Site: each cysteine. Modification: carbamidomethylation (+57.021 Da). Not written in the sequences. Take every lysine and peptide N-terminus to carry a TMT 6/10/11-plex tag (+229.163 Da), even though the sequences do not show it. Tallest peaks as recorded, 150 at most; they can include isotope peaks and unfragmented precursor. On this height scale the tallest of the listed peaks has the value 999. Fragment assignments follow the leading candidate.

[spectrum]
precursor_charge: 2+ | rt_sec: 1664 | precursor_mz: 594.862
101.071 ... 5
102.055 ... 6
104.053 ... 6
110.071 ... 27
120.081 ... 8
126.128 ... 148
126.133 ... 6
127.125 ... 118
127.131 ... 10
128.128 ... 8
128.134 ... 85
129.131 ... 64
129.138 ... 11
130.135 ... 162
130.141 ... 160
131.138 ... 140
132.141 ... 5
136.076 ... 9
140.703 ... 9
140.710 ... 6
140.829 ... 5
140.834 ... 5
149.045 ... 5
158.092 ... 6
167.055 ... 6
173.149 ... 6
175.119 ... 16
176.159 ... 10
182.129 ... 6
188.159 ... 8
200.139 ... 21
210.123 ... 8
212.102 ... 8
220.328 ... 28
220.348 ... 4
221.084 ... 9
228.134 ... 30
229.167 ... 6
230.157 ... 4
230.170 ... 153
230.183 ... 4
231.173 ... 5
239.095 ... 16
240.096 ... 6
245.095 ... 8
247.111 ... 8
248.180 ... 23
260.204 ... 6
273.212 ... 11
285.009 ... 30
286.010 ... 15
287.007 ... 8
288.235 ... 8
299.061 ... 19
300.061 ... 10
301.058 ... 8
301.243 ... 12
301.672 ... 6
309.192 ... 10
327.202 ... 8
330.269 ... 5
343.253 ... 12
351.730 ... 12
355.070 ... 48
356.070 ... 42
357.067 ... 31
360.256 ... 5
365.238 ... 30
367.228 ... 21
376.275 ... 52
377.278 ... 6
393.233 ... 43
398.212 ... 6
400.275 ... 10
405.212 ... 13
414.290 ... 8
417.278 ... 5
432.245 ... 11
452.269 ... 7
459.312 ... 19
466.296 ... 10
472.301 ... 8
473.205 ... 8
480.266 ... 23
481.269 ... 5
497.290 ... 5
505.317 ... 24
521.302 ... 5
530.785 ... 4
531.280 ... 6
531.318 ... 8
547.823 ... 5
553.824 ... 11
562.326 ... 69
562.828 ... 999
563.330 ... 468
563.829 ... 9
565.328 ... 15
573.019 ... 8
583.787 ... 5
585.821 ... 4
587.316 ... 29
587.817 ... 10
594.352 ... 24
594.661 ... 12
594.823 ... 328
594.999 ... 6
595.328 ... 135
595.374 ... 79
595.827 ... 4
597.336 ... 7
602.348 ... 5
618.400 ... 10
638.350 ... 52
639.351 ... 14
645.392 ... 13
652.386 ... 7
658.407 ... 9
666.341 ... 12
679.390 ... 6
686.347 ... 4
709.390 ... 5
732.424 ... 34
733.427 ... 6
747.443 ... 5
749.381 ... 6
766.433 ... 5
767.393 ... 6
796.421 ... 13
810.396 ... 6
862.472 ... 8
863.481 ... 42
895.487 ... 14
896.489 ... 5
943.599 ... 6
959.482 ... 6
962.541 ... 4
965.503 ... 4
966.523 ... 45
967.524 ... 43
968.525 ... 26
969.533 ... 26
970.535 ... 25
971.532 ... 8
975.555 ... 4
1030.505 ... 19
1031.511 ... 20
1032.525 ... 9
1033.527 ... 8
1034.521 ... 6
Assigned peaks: 376.275: y1+ +K, 658.407: y4+ +PNA, 400.275: b2+ +GL, 531.318: b3+ +M, 796.421: b6-NH3+, 104.053: M immonium, 230.170: tag ion, 126.128: reporter ion, 126.133: reporter ion, 127.125: reporter ion, 127.131: reporter ion, 128.128: reporter ion, 128.134: reporter ion, 129.131: reporter ion, 129.138: reporter ion, 130.135: reporter ion, 130.141: reporter ion, 131.138: reporter ion, 132.141: reporter ion 13C, 231.173: tag ion 13C, 377.278: y1+ 13C
Proposed peptides:
1. GLMPNAK (60%)
2. other (40%)
Neutral mass: 1187.709 Da

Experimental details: This one is from Oceanidesulfovibrio marinus. Conditions of this sample: run type: fraction series; strain: CS1; material: cells. Cleavage enzyme: trypsin. For these measurements the instrument was Q Exactive Plus and fragmentation was done by HCD.